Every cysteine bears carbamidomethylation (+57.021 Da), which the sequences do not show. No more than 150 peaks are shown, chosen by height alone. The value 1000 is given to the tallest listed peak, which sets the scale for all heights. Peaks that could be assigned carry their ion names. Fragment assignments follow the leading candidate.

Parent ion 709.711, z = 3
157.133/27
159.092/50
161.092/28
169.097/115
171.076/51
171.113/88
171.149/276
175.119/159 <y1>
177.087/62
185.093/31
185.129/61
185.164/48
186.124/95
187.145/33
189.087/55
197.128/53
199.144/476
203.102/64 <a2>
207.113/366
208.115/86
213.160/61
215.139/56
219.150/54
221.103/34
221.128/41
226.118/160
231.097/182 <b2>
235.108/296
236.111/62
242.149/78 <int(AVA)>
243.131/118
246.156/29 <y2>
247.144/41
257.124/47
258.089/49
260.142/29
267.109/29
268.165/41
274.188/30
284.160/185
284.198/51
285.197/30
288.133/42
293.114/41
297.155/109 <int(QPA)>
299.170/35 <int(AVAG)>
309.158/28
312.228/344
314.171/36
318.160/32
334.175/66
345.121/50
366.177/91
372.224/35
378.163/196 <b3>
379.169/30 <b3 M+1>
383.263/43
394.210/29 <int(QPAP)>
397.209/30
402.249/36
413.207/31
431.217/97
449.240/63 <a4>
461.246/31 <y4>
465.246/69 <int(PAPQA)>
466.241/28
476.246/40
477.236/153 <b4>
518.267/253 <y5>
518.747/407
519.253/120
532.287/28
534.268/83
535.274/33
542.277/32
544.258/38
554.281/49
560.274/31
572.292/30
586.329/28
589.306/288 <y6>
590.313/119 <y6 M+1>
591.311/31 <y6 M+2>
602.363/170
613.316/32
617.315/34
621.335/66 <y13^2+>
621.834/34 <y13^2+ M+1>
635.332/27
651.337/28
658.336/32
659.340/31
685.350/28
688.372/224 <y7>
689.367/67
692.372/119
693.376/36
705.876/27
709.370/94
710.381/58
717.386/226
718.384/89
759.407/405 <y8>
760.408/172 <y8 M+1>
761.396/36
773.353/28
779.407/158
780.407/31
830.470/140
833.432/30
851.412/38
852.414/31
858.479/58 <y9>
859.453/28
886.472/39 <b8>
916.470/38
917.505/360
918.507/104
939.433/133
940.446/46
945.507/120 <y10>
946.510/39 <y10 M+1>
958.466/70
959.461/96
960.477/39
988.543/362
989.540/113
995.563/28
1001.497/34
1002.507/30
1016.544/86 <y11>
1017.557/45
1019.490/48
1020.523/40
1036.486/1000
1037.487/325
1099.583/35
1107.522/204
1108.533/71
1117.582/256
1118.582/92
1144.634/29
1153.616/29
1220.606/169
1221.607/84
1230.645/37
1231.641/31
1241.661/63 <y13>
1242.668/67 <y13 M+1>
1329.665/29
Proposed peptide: TEFVIQPAPQASVAVAGSQAR (prob. 99%)
Elemental formula: C93H151N27O30
Monoisotopic mass: 2126.1120 Da
Cleavages seen: 14 of 20
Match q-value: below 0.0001
From protein: Isomerase/hydrolase putative Fumarylacetoacetate (FAA) hydrolase (Rmet_4907, Q1LDK7)
Protein positions: 2-22
Probable co-eluting peptide: STLEASLDSLQVR (2+), giving b2 189.087; y2 274.188; y5 602.363; y6 717.386; y7 830.470; y8 917.505; y9 988.543; y10 1117.582

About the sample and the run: Species sampled: Cupriavidus metallidurans CH34. The sample: medium: Tris-buffered mineral salt medium with sodium gluconate. Digest: trypsin. The peptide ions were fragmented by HCD; the mass spectrometer was Orbitrap Exploris 480.